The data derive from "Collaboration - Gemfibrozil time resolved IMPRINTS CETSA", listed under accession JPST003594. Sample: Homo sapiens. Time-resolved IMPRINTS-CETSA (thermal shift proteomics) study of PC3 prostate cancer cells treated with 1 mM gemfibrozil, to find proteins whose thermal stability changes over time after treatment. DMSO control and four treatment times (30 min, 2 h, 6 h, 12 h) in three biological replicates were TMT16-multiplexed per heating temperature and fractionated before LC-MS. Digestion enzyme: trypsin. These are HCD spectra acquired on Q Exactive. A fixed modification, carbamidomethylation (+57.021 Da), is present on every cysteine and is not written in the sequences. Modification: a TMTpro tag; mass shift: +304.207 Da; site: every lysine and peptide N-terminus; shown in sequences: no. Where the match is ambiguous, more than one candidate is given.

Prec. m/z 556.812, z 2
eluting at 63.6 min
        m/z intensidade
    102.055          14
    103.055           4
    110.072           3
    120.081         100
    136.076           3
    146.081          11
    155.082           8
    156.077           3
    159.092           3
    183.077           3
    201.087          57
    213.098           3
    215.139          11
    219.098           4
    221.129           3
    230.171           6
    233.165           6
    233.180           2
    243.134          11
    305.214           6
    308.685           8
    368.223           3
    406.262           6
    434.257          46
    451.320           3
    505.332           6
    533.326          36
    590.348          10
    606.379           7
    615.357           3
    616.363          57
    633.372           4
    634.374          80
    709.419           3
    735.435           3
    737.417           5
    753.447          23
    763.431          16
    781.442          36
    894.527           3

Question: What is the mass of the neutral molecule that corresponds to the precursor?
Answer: 1111.609 Da, the result of (m/z minus 1.00728) times 2.

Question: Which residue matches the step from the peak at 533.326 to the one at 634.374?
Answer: The difference is 101.048, which corresponds to threonine (T), residue mass 101.048.

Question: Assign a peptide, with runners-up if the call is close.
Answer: {"EVTFLEA": "very likely, 95%"}

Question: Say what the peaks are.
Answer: F immonium at 120.08; b(3) at 634.37; b(3)-H2O at 616.36; y(2)-H2O at 201.09; b(1) at 434.26; b(4) at 781.44; b(2) at 533.33; a(4) at 753.45; b(4)-H2O at 763.43; E immonium at 102.06; int LE at 243.13; int LE-CO at 215.14; a(3) at 606.38; a(1) at 406.26; whole tag at 305.21; a(2) at 505.33; y(2) at 219.10; b(5) at 894.53

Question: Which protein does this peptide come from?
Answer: Ras-related protein Rab-4A (RAB4A, P20338), residues 135 to 141; the same sequence is also encoded elsewhere (other genes: 1).